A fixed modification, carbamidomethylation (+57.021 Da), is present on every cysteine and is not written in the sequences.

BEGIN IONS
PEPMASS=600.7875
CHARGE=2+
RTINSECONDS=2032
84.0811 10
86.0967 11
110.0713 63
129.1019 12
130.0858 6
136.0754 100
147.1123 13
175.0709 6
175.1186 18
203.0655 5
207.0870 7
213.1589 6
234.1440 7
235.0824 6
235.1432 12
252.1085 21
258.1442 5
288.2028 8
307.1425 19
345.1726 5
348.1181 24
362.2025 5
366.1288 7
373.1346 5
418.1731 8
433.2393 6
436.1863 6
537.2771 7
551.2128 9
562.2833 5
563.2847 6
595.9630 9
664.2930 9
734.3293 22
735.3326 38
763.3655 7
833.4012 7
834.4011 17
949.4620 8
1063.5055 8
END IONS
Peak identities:
147.1123	y1 +K
307.1425	y2 +C
436.1863	y3 +E
551.2128	y4 +D
664.2930	y5 +I
763.3655	y6 +V
949.4620	y8 +SV
1063.5055	y9 +N
252.1085	b2 +HN
537.2771	b5 +SVV
129.1019	y1-H2O
130.0858	y1-NH3
418.1731	y3-H2O
235.0824	b2-NH3
84.0811	immonium K-NH3
86.0967	immonium L/I
110.0713	immonium H
Ranked matches: {"HNSVVIDECK": "secure"}
Modifications: only the fixed ones | Monoisotopic mass: 1199.5605 Da | Cleavages seen: 8 of 9 | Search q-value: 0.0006 | Observed mass: 1199.560 Da | Cleavage: one end was not made by the enzyme | Residues the ladder does not order: S3-V4

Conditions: The biological source of the sample is Mus musculus. Experimental condition: genotype: wild type. Protein digestion was performed with trypsin. The spectra come from Q Exactive Plus, and fragmentation was by HCD.